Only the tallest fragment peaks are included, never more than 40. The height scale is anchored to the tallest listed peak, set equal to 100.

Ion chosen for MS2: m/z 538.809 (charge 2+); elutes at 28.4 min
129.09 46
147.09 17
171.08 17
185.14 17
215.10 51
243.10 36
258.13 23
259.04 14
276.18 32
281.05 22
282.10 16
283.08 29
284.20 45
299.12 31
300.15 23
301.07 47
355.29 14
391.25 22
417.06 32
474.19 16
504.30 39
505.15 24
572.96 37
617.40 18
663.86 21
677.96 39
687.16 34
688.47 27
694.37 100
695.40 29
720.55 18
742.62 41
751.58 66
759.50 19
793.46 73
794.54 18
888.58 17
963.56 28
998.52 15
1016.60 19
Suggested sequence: IGIVGYGNVGK
Posterior probability: 0.99
PTMs: none
Cleavages seen: 6 of 10
Order not fixed by the main ion series: G5-Y6, G7-G10
Matched peaks:
- y1, 147.09
- y5, 474.19
- y7, 694.37
- y8, 793.46
- y10, 963.56
- b2, 171.08
- b3, 284.20
- y1-H2O, 129.09
- a4, 355.29
- y7 M+1, 695.40
- y8 M+1, 794.54

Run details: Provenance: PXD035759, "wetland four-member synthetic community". Sample details: organism: Ruminiclostridium cellulolyticum + Desulfovibrio vulgaris + Methanospirillum hungatei + Methanosaeta concilii; strain: H10 + Hildenborough + JF-1 + GP6; material: cells (quad-culture cell pellet); medium: modified VM medium with 10 g/L cellulose. Digestion: trypsin. Tandem mass spectra were obtained on LTQ Orbitrap Elite by means of HCD fragmentation. MS2 resolution: low (0.5 m/z tolerance).